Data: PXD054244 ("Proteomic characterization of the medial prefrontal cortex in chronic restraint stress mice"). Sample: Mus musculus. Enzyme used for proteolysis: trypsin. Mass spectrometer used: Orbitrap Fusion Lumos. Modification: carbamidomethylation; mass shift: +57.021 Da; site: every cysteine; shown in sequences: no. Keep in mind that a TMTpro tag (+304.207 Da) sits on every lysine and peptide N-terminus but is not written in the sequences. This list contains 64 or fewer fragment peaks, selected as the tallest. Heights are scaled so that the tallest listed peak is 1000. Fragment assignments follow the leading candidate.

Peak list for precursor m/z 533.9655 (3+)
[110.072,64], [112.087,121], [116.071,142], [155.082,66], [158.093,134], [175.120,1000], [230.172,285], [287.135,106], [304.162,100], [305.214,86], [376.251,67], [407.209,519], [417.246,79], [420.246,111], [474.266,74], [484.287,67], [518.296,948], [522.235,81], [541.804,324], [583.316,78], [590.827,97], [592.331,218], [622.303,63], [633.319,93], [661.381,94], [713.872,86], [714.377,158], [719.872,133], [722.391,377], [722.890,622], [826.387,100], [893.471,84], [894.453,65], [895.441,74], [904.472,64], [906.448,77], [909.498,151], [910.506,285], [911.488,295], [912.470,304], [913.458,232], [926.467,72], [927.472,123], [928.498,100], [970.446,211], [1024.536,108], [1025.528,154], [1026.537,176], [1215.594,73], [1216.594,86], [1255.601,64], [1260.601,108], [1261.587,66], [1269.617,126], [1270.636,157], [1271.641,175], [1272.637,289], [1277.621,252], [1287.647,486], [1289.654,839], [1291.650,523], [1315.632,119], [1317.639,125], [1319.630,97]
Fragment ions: 175.12 is y1, 304.16 is y2, 417.25 is y3, 518.30 is y4, 633.32 is y5, 590.83 is y7++, 420.25 is b1, 484.29 is b3++, 541.80 is b4++, 592.33 is b5++, 158.09 is y1-NH3, 287.14 is y2-NH3, 583.32 is b5-H2O++, 112.09 is immonium R-NH3, 305.21 is whole tag
Candidate peptides:
- DDKDTIER, probability 90%
Mods: only the fixed ones
Error: -0.9 ppm
Bond coverage: 6 of 7
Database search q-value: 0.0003
Organism: Mus musculus